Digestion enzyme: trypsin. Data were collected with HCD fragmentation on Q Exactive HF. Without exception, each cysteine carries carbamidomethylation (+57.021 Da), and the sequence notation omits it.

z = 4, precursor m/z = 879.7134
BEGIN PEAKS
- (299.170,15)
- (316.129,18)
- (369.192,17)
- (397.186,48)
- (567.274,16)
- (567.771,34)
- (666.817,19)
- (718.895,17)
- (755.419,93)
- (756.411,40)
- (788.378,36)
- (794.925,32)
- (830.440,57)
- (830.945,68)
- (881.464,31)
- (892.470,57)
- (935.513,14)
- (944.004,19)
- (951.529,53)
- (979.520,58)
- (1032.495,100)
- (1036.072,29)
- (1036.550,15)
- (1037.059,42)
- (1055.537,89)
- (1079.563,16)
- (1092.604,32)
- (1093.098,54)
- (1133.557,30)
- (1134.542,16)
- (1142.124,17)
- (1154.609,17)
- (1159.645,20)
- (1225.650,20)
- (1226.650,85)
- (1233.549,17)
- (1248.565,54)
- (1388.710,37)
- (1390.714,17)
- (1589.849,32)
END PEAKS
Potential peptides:
1. EKANSNICTSQVLLANIASLYAVYHGPQGLQR: 90%
Modifications: only the fixed ones | Chemical formula: C153H247N45O48S | Monoisotopic mass: 3514.7991 Da | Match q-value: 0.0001 | Observed mass: 3514.824 Da
Matched peaks: {"299.170": "int. LAN", "316.129": "int. NSN", "666.817": "b12++", "755.419": "y7+", "794.925": "y14++", "830.440": "y15++", "830.945": "y15++ iso1", "892.470": "y8+", "944.004": "y17++", "979.520": "y18++", "1036.072": "y19++", "1055.537": "y9+", "1092.604": "y20++", "1093.098": "y20++ iso1", "1142.124": "y21++", "1154.609": "y10+", "1225.650": "y11+", "1233.549": "b11+", "1388.710": "y12+"}